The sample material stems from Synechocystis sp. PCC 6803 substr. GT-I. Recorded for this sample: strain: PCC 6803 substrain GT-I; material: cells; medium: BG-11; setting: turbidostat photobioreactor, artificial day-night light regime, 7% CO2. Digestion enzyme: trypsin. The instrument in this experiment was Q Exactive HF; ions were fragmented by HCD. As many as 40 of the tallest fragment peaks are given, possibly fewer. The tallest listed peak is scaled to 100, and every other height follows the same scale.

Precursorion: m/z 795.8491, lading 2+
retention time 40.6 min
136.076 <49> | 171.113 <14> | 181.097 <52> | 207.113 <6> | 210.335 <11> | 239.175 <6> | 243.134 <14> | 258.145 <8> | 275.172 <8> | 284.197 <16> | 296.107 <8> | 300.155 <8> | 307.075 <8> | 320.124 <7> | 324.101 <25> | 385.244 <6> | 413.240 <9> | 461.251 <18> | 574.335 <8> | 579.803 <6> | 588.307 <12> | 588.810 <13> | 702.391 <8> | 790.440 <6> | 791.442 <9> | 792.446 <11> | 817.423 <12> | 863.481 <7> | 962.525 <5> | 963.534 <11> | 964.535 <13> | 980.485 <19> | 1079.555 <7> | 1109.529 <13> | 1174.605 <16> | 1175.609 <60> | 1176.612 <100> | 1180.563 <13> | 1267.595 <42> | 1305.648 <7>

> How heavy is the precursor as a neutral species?
1589.684 Da; that is (m/z − 1.00728) times 2.

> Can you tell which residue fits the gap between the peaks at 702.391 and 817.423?
With a residue mass of 115.027, aspartate (D) matches the gap of 115.032.

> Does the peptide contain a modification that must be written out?
Yes. Modification entry: carbamidomethylation on C2.

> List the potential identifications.
  YC(+57.02)SAEYDQLWQK, probability 99%

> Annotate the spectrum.
275.172 y2 | 461.251 y3 | 574.335 y4 | 702.391 y5 | 817.423 y6 | 980.485 y7 | 1109.529 y8 | 1180.563 y9 | 1267.595 y10 | 324.101 b2 | 258.145 y2-NH3 | 296.107 a2 | 136.076 Y immonium

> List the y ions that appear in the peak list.
y2, y3, y4, y5, y6, y7, y8, y9 and y10.

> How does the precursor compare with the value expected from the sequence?
The calculated m/z is 795.8483, so the error is +1.0 ppm.